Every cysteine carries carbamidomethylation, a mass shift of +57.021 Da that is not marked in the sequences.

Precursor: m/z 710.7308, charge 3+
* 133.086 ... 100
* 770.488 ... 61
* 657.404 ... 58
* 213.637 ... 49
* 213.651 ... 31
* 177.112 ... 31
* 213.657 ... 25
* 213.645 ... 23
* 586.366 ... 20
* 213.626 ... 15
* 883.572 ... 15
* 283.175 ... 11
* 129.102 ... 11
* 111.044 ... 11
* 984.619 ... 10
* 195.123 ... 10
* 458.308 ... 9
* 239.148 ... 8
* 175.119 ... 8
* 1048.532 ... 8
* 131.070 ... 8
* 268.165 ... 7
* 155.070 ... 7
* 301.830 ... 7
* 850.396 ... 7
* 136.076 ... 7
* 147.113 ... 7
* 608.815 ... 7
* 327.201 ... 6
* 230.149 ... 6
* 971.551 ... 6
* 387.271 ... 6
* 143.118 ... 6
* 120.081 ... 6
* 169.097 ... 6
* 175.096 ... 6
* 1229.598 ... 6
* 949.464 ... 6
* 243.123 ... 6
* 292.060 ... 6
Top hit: TKEIAGDGTTTATIIAQALVR
Probability: 90%
Mods: none
Calculated monoisotopic mass: 2129.1692 Da
Precursor mass error: +0.6 ppm
Explained intensity: 31%
Protein match: Chaperonin GroEL 2 (groEL2, P22034)
Position in protein: 80-100
Observed mass: 2129.171 Da
Order taken from the database: T1-K2, E3-A12, L19-V20
What each peak is:
* 133.086 ... 100 [?]
* 770.488 ... 61 [y7]
* 657.404 ... 58 [y6]
* 213.637 ... 49 [?]
* 213.651 ... 31 [?]
* 177.112 ... 31 [?]
* 213.657 ... 25 [?]
* 213.645 ... 23 [?]
* 586.366 ... 20 [y5]
* 213.626 ... 15 [?]
* 883.572 ... 15 [y8]
* 283.175 ... 11 [?]
* 129.102 ... 11 [?]
* 111.044 ... 11 [?]
* 984.619 ... 10 [y9]
* 195.123 ... 10 [?]
* 458.308 ... 9 [y4]
* 239.148 ... 8 [?]
* 175.119 ... 8 [y1]
* 1048.532 ... 8 [?]
* 131.070 ... 8 [?]
* 268.165 ... 7 [?]
* 155.070 ... 7 [?]
* 301.830 ... 7 [?]
* 850.396 ... 7 [?]
* 136.076 ... 7 [?]
* 147.113 ... 7 [?]
* 608.815 ... 7 [?]
* 327.201 ... 6 [?]
* 230.149 ... 6 [b2]
* 971.551 ... 6 [?]
* 387.271 ... 6 [y3]
* 143.118 ... 6 [?]
* 120.081 ... 6 [?]
* 169.097 ... 6 [?]
* 175.096 ... 6 [?]
* 1229.598 ... 6 [b13-H2O]
* 949.464 ... 6 [?]
* 243.123 ... 6 [?]
* 292.060 ... 6 [?]

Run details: The sample derives from Synechocystis sp. PCC 6803. Enzymatic digestion was performed using trypsin. Spectra from Q Exactive HF. Fragment m/z values are singly charged equivalents where a charge could be assigned, and as recorded otherwise.